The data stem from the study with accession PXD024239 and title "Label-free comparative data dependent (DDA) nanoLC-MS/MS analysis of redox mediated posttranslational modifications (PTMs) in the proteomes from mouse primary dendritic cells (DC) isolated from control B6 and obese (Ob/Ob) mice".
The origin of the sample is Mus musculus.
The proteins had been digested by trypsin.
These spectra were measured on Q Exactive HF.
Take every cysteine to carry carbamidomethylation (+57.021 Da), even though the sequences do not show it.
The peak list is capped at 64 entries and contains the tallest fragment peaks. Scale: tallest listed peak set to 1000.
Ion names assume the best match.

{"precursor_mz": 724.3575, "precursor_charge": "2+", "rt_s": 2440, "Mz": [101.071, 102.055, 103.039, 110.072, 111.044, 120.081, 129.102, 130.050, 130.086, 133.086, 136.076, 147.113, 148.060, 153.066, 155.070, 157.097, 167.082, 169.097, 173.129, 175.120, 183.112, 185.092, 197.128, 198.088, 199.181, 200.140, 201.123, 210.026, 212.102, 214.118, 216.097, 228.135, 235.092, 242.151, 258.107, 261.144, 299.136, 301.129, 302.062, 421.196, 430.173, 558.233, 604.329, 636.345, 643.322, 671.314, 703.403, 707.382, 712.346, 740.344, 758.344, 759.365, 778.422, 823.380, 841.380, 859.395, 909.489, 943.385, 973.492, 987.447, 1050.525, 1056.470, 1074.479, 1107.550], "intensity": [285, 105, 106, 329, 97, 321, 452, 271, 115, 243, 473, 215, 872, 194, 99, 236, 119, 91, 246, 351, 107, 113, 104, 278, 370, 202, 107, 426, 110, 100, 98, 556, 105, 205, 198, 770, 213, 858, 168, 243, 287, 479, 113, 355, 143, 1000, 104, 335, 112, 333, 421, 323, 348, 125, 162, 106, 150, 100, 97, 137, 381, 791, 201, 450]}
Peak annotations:
101.071,immonium Q
102.055,immonium E
110.072,immonium H
130.050,y1-H2O
136.076,immonium Y
148.060,y1
173.129,int. LS-CO
183.112,int. LS-H2O
198.088,int. QS-H2O
201.123,int. LS
216.097,int. QS
242.151,int. QL
258.107,int. EQ
261.144,y2
301.129,b2
421.196,b7-H2O^2
430.173,b3
558.233,b4
643.322,a5
671.314,b5
740.344,b6-H2O
758.344,b6
841.380,b7-H2O
859.395,b7
987.447,b8
1056.470,b9-H2O
1074.479,b9
Best hit: YHEQLSTQSLIE
Certainty: confident, 99%
Molecular formula: C63H98N16O23 | Explained intensity: 54% | Cleavages seen: 10 of 11 | Neutral mass: 1446.700 Da | Cleavage: one end was not made by the enzyme | Residues the ladder does not order: Y1-H2